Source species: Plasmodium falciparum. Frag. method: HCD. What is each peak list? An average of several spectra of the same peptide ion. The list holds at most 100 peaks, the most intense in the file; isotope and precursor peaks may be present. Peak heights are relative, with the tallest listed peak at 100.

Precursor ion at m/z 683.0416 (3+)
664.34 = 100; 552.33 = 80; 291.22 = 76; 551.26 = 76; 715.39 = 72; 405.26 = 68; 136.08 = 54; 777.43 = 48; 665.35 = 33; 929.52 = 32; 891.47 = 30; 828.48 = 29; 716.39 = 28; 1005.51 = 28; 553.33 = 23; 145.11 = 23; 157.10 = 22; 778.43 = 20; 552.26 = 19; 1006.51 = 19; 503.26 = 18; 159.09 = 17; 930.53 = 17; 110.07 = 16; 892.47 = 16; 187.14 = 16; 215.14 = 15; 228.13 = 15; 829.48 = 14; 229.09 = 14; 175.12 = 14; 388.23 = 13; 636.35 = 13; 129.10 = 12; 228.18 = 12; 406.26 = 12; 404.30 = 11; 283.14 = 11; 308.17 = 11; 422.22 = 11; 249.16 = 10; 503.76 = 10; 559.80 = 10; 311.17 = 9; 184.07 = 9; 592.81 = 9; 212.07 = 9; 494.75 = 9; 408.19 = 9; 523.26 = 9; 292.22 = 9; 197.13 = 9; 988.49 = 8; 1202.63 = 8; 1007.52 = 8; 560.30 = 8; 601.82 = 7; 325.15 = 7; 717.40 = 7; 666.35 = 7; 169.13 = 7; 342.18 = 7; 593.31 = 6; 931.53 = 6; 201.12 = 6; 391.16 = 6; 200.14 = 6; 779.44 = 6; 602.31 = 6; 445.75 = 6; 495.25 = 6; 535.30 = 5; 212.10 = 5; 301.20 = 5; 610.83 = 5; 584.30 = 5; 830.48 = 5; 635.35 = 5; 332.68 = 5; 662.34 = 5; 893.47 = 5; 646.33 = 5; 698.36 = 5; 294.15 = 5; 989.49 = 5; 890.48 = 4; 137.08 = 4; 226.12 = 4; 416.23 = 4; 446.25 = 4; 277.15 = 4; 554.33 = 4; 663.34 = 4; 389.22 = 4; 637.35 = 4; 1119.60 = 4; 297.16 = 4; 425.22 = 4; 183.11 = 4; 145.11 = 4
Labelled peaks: y1 +K[+144.1021] at 291.22, y2 +N at 405.26, y3 +F at 552.33, y4 +Y at 715.39, y5 +L at 828.48, y6 +T at 929.52, b1 +[+144.1021]-Y at 308.17, b2 +N at 422.22, b3 +E at 551.26, b4 +L at 664.34, b5 +L at 777.43, b6 +N at 891.47, b7 +N at 1005.51, y2-NH3 at 388.23, y3-NH3 at 535.30, y4-NH3 at 698.36, b4-H2O at 646.33, b7-NH3 at 988.49, a3 at 523.26, a4 at 636.35, internal LT-CO at 187.14, internal LT-H2O at 197.13, internal LN-CO at 200.14, internal LT at 215.14, internal LN at 228.13, internal NN at 229.09, internal LY-CO at 249.16, internal LY at 277.15, internal LNN at 342.18, imm(Y) at 136.08, tag ion at 145.11, imm(Y) isotope at 137.08, y1 isotope at 292.22, y2 isotope at 406.26, b3 isotope at 552.26, y3 isotope at 553.33, y3 2nd isotope at 554.33, a4 isotope at 637.35, b4 isotope at 665.35, b4 2nd isotope at 666.35, y4 isotope at 716.39, y4 2nd isotope at 717.40, b5 isotope at 778.43, b5 2nd isotope at 779.44, y5 isotope at 829.48, y5 2nd isotope at 830.48, b6 isotope at 892.47, b6 2nd isotope at 893.47, y6 isotope at 930.53, y6 2nd isotope at 931.53, b7-NH3 isotope at 989.49, b7 isotope at 1006.51, b7 2nd isotope at 1007.52
Proposed peptide: [+144.1021]-YNELLNNLTLYFNK[+144.1021] (confidence 0.99)
Explained intensity: 76%
Cleavages seen: 13 of 13
Order not shown by the fragments: none